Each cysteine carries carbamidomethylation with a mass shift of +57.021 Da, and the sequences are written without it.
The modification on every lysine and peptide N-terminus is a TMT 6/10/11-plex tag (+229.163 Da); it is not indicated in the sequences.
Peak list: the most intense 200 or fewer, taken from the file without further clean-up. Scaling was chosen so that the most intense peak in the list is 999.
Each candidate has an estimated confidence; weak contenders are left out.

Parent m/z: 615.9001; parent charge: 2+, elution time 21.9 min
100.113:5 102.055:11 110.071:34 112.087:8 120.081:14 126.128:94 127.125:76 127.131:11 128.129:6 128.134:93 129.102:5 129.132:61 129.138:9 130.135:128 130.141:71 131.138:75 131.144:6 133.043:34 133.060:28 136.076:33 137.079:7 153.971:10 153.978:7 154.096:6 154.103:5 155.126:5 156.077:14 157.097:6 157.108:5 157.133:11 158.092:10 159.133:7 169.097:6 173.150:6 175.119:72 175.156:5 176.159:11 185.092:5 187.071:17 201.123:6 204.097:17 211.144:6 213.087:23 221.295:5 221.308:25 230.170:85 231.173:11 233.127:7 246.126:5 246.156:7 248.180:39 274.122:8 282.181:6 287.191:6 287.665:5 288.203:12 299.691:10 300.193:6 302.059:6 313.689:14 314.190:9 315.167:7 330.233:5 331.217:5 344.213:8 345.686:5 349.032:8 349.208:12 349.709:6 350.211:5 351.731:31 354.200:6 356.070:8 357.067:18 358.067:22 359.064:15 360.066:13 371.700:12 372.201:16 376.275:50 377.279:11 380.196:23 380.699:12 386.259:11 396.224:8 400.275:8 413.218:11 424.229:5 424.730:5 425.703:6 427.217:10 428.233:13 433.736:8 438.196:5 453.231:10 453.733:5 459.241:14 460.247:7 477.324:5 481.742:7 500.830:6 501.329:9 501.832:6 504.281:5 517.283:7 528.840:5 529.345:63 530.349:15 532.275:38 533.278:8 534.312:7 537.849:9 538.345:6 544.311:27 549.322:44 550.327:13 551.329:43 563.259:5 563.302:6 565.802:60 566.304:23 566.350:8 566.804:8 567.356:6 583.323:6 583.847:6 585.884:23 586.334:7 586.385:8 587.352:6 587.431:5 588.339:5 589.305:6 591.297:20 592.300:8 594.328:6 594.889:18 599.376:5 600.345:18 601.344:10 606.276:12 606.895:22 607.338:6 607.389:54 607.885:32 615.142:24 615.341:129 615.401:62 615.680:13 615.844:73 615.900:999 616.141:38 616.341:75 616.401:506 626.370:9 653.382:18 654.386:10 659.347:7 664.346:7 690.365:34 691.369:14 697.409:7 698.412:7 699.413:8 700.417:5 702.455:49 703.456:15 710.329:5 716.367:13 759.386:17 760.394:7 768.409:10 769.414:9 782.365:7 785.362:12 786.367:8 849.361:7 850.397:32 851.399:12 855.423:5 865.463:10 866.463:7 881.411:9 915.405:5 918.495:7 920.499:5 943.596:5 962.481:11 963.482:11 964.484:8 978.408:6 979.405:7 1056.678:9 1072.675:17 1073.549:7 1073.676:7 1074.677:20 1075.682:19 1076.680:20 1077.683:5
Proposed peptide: KDIAGLR - more likely than not
Peaks accounted for:
| m/z | ion |
|---|---|
| 112.087 | imm. R-NH3 |
| 126.128 | reporter |
| 127.125 | reporter |
| 127.131 | reporter |
| 128.129 | reporter |
| 128.134 | reporter |
| 129.132 | reporter |
| 129.138 | reporter |
| 130.135 | reporter |
| 130.141 | reporter |
| 131.138 | reporter |
| 131.144 | reporter |
| 157.108 | y(1)-H2O+ |
| 158.092 | y(1)-NH3+ |
| 175.119 | y(1)+ |
| 230.170 | cleaved tag |
| 231.173 | cleaved tag isotope |
| 288.203 | y(2)+ |
| 528.840 | b(6)++ |
| 529.345 | y(5)+ |
| 530.349 | y(5)+ isotope |
| 587.431 | b(1)+ |
| 606.895 | parent-H2O++ |
| 607.389 | parent-NH3++ |
| 607.885 | parent-NH3++ isotope |
| 615.900 | parent++ |
| 616.401 | parent++ isotope |
| 702.455 | b(2)+ |
| 703.456 | b(2)+ isotope |
| 943.596 | b(5)+ |
| 1056.678 | b(6)+ |

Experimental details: Taxon: Oceanidesulfovibrio marinus. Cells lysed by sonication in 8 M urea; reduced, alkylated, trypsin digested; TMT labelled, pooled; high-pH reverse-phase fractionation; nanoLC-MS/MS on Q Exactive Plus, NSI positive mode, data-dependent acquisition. Experimental condition: run type: fraction series; strain: CS1; material: cells. The proteins underwent trypsin digestion. Instrument: Q Exactive Plus, HCD.